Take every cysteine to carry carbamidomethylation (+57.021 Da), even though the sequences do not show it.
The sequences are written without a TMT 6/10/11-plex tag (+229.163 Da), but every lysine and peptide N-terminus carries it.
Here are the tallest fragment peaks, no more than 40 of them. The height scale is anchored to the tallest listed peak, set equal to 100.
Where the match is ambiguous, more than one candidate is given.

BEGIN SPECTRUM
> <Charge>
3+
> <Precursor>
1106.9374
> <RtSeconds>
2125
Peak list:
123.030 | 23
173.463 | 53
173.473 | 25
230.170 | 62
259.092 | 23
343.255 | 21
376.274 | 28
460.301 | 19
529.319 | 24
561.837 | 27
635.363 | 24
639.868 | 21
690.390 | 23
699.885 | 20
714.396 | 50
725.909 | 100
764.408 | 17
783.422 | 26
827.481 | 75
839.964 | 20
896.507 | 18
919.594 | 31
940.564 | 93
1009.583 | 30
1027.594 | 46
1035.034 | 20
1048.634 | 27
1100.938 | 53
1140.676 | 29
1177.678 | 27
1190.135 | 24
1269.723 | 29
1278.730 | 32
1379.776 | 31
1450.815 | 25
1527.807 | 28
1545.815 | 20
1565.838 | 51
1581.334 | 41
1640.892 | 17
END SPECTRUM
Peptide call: LGEANILSLEEELIDATTEEGKEK
Confidence: 99%
Mods: only the fixed ones
Matched intensity: 80%
Backbone bonds with an ion: 18 of 23
Taxon: Chaetomium thermophilum
Neutral mass: 3317.790 Da
Annotation:
m/z 230.170: intact tag
m/z 259.092: int EE
m/z 343.255: b(1)
m/z 376.274: y(1)
m/z 460.301: y(4)++
m/z 529.319: b(3)
m/z 639.868: y(7)++
m/z 690.390: y(8)++
m/z 714.396: b(5)
m/z 725.909: y(9)++
m/z 783.422: y(10)++
m/z 827.481: b(6)
m/z 839.964: y(11)++
m/z 896.507: y(12)++
m/z 919.594: y(4)
m/z 940.564: b(7)
m/z 1009.583: b(8)-H2O
m/z 1027.594: b(8)
m/z 1048.634: y(5)
m/z 1100.938: parent-H2O+++
m/z 1140.676: b(9)
m/z 1177.678: y(6)
m/z 1190.135: y(17)++
m/z 1269.723: b(10)
m/z 1278.730: y(7)
m/z 1379.776: y(8)
m/z 1450.815: y(9)
m/z 1527.807: b(12)
m/z 1565.838: y(10)
m/z 1640.892: b(13)

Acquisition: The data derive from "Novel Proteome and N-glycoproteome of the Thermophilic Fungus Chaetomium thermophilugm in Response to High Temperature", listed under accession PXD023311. Derived from Thermochaetoides thermophila. Experimental condition: strain: CGMCC 3.17990; material: mycelium; medium: CCM medium; time: 3 days growth; temperature: 30, 50 and 55 °C mixed in one TMT set; fraction: 6. The proteins were cleaved with trypsin. The instrument was Q Exactive Plus, and the fragmentation method was HCD.